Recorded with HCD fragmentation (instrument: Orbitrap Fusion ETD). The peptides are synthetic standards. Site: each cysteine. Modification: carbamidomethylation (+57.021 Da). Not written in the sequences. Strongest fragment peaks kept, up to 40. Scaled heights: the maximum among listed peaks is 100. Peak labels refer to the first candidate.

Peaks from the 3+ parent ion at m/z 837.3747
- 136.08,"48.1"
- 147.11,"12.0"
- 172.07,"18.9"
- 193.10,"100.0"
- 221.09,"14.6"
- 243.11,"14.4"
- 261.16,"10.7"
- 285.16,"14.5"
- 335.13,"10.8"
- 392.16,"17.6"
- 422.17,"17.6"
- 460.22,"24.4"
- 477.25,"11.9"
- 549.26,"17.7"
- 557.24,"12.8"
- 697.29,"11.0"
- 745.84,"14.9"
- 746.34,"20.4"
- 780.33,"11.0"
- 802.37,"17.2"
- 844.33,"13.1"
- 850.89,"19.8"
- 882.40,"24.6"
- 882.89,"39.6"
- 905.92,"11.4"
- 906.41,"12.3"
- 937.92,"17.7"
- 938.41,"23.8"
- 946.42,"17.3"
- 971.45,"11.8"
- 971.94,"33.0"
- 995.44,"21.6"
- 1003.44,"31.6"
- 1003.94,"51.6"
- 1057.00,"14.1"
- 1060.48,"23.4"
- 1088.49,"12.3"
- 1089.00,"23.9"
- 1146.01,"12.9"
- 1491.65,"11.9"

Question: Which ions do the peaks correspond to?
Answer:
* 147.11 = y1
* 422.17 = y3
* 697.29 = y5
* 844.33 = y6
* 745.84 = y12^2
* 802.37 = y13^2
* 882.40 = y14^2
* 946.42 = y15^2
* 1003.44 = y16^2
* 1088.49 = y18^2
* 221.09 = b2
* 335.13 = b3
* 392.16 = b4
* 780.33 = y6-CH4SO
* 971.45 = y16-CH4SO^2
* 971.94 = b17-H2O^2
* 193.10 = a2
* 172.07 = NG internal
* 243.11 = NQ internal
* 285.16 = NGL internal
* 136.08 = imm. Y
* 746.34 = y12^2+i
* 882.89 = y14^2+i
* 1003.94 = y16^2+i
* 1089.00 = y18^2+i

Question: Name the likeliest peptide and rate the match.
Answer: GYNGLNQCLTTTQSKM(+15.99)FQCDK (almost certain)

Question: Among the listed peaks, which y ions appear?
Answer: y1, y3, y5, y6, y12, y13, y14, y15, y16 and y18.

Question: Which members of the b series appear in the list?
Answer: b2, b3 and b4.